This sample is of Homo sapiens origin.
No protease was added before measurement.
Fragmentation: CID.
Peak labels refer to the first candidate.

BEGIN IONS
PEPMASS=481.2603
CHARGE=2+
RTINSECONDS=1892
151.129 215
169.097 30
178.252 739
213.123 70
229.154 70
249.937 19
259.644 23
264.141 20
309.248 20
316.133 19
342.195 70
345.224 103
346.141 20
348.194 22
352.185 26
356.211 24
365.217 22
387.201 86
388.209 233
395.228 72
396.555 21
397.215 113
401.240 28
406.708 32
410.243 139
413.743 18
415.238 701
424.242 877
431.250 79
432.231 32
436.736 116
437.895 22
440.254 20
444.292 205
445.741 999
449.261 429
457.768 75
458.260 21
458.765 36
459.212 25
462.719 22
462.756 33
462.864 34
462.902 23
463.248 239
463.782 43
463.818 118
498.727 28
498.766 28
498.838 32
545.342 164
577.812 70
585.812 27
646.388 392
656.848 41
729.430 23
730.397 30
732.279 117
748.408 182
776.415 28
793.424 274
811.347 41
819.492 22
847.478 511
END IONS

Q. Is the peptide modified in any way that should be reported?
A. Yes. What should be reported: oxidation on M3.

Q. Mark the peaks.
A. y3 +RGL (345.224), y4 +V (444.292), y5 +T (545.342), y6 +T (646.388), y7 +M[Oxidation] (793.424), y7++ (397.215), y8++ +P (445.741), b2 +AP (169.097), b3 +M[Oxidation] (316.133), b7++ (387.201), y7-CH4SO (729.430), y7-CH4SO++ (365.217), y7-H2O++ (388.209), y8-CH4SO++ (413.743), y8-H2O++ (436.736), b8-H2O++ (406.708), prec-CH4SO++ (449.261), internal-PM[Oxidation]T (346.141)

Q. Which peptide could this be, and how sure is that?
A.
#1 APM[Oxidation]TTVRGL, 99%

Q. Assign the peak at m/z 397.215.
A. That peak, m/z 397.215, is y7++: the last 7 residues (MTTVRGL), charge 2+.